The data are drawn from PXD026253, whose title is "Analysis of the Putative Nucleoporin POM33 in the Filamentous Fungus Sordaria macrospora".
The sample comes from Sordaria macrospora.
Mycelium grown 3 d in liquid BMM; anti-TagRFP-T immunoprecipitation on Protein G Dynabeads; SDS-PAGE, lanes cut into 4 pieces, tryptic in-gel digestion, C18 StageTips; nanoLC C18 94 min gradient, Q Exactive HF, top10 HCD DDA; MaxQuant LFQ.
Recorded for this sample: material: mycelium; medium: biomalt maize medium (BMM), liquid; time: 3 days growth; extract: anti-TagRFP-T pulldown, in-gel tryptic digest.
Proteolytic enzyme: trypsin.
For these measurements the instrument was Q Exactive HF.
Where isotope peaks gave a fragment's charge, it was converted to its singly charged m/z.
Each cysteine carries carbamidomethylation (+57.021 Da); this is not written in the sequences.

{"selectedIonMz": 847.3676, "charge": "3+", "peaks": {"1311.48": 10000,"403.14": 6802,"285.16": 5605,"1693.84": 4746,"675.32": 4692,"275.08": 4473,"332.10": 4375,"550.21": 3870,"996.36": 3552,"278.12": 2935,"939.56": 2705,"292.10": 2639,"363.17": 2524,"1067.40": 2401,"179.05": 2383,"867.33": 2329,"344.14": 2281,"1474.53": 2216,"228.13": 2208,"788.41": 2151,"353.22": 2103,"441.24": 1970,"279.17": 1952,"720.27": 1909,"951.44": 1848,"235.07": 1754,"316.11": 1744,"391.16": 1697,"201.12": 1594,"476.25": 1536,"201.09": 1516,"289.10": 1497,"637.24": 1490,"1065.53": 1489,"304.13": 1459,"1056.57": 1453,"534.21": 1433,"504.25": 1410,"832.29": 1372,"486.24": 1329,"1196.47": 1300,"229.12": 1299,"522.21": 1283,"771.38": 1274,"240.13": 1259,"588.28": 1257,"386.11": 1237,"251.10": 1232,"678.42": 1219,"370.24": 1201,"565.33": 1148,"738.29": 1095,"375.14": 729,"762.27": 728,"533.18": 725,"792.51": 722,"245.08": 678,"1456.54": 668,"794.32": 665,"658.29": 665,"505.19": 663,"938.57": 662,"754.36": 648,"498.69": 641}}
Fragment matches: 279.17 y(2) +LF; 275.08 b(2) +NC; 332.10 b(3) +G; 403.14 b(4) +A; 550.21 b(5) +F; 637.24 b(6) +S; 738.29 b(7) +T; 867.33 b(8) +E; 996.36 b(9) +E; 1067.40 b(10) +A; 1311.48 b(12) +ED; 1474.53 b(13) +Y; 386.11 b(4)-NH3; 533.18 b(5)-NH3; 720.27 b(7)-H2O; 1456.54 b(13)-H2O; 375.14 a(4); 522.21 a(5); 285.16 int LNG; 289.10 int CGA; 292.10 int SM[Oxidation]G; 304.13 int M[Oxidation]GV; 316.11 int AED; 363.17 int GAFS; 391.16 int SM[Oxidation]GV
Ranked matches:
  NCGAFSTEEAEDYLSM[Oxidation]GVLNGLF - 99%
Mass error: -2.9 ppm | Cleavages seen: 12 of 22 | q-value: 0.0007 | Species: Sordaria macrospora | Neutral mass: 2539.081 Da | Peptide ends: one end was not made by the enzyme